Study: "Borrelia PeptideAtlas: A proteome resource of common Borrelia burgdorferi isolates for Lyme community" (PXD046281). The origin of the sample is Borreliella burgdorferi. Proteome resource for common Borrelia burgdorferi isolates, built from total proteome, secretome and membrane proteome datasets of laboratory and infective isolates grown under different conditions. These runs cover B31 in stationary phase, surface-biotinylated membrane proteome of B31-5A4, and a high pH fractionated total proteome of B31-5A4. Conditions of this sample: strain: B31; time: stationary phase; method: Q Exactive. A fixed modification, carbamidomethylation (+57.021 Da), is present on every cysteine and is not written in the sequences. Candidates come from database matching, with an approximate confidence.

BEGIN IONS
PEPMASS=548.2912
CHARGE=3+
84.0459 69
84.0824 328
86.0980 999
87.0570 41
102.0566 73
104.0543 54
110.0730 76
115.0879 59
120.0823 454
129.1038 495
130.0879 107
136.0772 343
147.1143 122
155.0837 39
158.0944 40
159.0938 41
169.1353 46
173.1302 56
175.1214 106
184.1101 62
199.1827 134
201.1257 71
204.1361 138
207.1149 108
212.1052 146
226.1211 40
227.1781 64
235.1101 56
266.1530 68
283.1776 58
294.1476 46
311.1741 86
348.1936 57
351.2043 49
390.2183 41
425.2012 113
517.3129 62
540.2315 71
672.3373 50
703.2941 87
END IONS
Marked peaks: nothing assigned
Peptide call: unassigned